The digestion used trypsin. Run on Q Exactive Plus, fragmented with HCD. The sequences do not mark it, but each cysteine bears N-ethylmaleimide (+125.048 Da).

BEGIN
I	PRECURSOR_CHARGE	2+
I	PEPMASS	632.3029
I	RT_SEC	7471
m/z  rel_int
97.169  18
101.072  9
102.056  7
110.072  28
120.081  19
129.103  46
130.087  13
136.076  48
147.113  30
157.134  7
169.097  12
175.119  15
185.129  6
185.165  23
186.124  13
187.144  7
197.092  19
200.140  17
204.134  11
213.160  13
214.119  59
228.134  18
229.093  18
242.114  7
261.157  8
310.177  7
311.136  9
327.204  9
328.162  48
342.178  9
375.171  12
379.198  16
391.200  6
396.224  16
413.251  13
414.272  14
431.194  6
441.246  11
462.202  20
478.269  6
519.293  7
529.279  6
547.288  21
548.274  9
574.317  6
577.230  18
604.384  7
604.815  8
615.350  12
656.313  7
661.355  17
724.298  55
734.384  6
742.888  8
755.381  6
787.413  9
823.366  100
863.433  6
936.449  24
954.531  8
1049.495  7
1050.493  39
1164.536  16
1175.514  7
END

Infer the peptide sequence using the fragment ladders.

With a charge of 2+, the precursor at m/z 632.3029 amounts to 1262.591 Da as a neutral molecule.

y ions read from the C-terminal end; the starting point is water plus a proton (19.018):
y1 147.113: +128.095 = K
y2 375.171: +228.058 = C(+125.05)
y3 462.202: +87.031 = S
y4 577.230: +115.028 = D
y5 724.298: +147.068 = F
y6 823.366: +99.068 = V
y7 936.449: +113.083 = L/I
y8 1050.493: +114.044 = N
y9 1164.536: +114.043 = N
The gap from the last y ion to the whole peptide (MH+) is 99.06, which corresponds to V

The b-ion series, read from the N-terminus, with a start of 1.007 (one proton):
b2 214.119: +213.112 = a gap (could be G + R, or N + V, in either order)
b3 328.162: +114.043 = N
b4 441.246: +113.084 = L/I

Record: peptide VNNIVFDSCK, matched; mass 1262.597 Da, calculated. The ladders do not distinguish L from I.

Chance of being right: 0.99
Assignments: imm F = 120.081, y1-H2O = 129.103, y1-NH3 = 130.087, y1 = 147.113, internal IV-CO = 185.165, a2 = 186.124, b2-NH3 = 197.092, internal NI-CO = 200.140, internal IV = 213.160, b2 = 214.119, internal NI = 228.134, internal NN = 229.093, b3-NH3 = 311.136, internal NIV = 327.204, b3 = 328.162, internal NNI = 342.178, y2 = 375.171, a4 = 413.251, b4 = 441.246, y3 = 462.202, y4 = 577.230, y5 = 724.298, y6 = 823.366, y7 = 936.449, y8 = 1050.493, y9 = 1164.536